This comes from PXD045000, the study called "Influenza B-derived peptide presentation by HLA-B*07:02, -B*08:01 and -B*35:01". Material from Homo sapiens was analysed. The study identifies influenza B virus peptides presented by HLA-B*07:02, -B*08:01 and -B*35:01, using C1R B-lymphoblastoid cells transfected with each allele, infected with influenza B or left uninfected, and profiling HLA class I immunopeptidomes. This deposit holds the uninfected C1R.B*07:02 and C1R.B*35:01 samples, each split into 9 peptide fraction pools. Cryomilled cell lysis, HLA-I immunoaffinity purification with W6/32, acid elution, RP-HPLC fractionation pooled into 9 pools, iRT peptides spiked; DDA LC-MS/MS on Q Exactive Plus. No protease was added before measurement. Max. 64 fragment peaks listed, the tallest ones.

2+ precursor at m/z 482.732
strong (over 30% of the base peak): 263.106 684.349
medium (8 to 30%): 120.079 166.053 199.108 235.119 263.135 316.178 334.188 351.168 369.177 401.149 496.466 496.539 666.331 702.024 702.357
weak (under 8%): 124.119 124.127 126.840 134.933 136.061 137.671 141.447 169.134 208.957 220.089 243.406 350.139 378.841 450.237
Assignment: HPVPPSSPM[+15.9949] [99%]
Modified residues: oxidation on M9
Monoisotopic mass: 963.4484 Da
Share of listed intensity explained: 63%
Bonds covered: 5 of 8
Protein: Krueppel-like factor 12 (KLF12, Q9Y4X4)
Taxon: Homo sapiens
Precursor neutral mass: 963.449 Da
Stretches of unproven order: H1-P2, P4-S6
Interpreted peaks: {"166.05": "y1", "263.11": "y2", "350.14": "y3", "235.12": "b2", "334.19": "b3", "702.36": "b7", "199.11": "y2-CH4SO", "316.18": "b3-H2O", "684.35": "b7-H2O", "369.18": "PPSS internal"}